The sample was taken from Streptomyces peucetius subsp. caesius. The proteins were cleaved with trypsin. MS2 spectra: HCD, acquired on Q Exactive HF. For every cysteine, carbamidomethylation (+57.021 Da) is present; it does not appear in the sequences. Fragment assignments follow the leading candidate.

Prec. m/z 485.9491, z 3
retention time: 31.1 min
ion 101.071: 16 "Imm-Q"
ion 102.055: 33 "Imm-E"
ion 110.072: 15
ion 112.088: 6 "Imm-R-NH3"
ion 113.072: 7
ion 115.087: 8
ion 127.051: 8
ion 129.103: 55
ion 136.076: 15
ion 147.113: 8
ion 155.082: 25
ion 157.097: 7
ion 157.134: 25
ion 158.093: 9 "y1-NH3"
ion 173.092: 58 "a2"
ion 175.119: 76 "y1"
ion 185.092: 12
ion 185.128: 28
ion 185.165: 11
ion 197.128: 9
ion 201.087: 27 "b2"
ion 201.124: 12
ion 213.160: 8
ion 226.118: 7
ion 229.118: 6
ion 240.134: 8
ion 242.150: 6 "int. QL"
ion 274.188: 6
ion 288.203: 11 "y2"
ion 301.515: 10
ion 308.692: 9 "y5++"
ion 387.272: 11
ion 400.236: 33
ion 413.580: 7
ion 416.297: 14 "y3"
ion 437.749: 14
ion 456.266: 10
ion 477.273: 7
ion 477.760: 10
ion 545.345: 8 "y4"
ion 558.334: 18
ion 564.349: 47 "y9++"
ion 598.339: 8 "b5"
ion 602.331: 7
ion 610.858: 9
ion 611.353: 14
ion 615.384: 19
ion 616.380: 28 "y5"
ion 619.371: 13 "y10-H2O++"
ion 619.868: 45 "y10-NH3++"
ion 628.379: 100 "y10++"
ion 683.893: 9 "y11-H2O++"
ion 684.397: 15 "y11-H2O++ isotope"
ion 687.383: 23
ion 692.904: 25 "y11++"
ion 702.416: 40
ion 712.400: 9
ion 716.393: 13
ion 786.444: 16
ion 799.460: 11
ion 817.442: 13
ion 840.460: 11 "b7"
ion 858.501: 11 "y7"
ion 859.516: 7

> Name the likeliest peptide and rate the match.
AEQLRLEAEKLR
Reliability: near certain

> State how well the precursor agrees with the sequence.
The theoretical value, m/z 485.9475, yields a relative error of +3.4 ppm.

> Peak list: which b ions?
b2, b5 and b7.

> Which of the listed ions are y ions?
y1, y2, y3, y4, y5, y7, y9, y10 and y11.